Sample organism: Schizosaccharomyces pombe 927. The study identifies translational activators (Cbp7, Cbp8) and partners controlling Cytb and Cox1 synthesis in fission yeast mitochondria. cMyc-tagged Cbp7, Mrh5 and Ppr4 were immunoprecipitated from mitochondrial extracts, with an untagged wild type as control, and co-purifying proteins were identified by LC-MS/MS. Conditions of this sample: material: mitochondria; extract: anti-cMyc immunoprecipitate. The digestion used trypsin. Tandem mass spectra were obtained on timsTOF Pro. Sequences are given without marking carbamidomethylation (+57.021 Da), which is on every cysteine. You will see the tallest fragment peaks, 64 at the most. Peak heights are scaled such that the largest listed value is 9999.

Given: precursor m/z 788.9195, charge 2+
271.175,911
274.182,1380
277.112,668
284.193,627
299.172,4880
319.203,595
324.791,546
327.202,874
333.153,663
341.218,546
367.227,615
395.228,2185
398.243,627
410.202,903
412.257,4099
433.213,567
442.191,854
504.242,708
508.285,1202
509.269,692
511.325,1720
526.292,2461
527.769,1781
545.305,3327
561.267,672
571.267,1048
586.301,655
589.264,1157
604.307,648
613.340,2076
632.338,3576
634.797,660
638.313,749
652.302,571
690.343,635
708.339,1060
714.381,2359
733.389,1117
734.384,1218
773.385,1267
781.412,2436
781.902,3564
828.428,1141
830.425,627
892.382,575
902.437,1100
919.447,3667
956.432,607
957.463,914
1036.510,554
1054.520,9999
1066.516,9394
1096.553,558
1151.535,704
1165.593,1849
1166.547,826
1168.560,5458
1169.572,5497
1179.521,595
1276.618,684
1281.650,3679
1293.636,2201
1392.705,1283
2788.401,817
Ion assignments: 274.182 -> y_2 +VR; 545.305 -> y_5 +GVD; 632.338 -> y_6 +S; 733.389 -> y_7 +T; 919.447 -> y_9 +EG; 1066.516 -> y_10 +F; 1165.593 -> y_11 +V; 1293.636 -> y_12 +Q; 1392.705 -> y_13 +V; 284.193 -> b_3 +AIV; 412.257 -> b_4 +Q; 511.325 -> b_5 +V; 773.385 -> y_8-NH3; 902.437 -> y_9-NH3; 1276.618 -> y_12-NH3; 638.313 -> y_12-H2O++; 395.228 -> b_4-NH3; 327.202 -> internal-VQV; 341.218 -> internal-IVQ; 504.242 -> internal-QVFE
Assignment: AIVQVFEGTSGVDVR, 99%
Mods: none
Elemental formula: C69H113N19O23
Theoretical neutral mass: 1575.8257 Da
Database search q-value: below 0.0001
Species: Schizosaccharomyces pombe
Precursor neutral mass: 1575.824 Da